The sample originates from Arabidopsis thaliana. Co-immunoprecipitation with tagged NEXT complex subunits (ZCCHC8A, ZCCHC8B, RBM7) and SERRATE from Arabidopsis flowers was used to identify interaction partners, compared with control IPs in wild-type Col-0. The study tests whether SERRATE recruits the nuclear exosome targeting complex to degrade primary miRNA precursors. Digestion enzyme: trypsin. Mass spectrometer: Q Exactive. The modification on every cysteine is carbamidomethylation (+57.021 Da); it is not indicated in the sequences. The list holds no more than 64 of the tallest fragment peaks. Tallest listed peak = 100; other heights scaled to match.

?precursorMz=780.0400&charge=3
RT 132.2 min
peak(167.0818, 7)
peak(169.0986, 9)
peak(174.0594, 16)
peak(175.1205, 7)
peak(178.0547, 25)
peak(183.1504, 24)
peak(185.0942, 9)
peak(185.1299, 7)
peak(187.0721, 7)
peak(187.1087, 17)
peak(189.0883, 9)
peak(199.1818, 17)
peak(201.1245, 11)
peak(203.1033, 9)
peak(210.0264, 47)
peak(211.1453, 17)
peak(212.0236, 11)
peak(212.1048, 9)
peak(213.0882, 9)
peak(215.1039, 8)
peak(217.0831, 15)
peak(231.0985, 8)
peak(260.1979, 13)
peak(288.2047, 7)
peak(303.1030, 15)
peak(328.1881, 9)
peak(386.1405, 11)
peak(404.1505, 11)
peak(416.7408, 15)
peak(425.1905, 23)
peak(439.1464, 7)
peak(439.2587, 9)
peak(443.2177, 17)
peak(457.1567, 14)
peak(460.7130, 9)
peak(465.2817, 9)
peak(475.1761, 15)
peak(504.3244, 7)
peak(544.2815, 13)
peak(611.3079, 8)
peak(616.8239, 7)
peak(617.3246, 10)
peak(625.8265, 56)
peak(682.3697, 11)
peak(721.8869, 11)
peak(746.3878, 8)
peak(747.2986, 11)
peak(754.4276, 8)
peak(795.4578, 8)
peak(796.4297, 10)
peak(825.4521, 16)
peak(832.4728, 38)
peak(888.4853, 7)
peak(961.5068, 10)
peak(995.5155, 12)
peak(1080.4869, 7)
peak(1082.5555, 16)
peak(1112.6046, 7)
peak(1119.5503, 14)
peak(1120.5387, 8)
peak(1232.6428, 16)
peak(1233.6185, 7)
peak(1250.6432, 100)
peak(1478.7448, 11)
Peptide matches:
  (ac)-METEDVLDIPASSNFGSEVKK (confidence 90%)
Calculated monoisotopic mass: 2337.1046 Da | Precursor error: -2.8 ppm | Explained intensity: 39% | Bonds covered: 9 of 20 | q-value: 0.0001 | Stretches of unproven order: E4-V6, P10-A11, S13-K21
Peak annotations: 174.06 [b1]; 303.10 [b2]; 328.19 [internal DVL]; 386.14 [b3-H2O]; 404.15 [b3]; 439.26 [internal LDIP]; 443.22 [internal DVLD]; 616.82 [y12-H2O++]; 617.32 [y12-H2O++ 13C]; 625.83 [y12++]; 682.37 [y13++]; 747.30 [b6]; 796.43 [y15++]; 995.52 [y9]; 1082.56 [y10]; 1232.64 [y12-H2O]; 1233.62 [y12-NH3]; 1250.64 [y12]; 1478.74 [y14]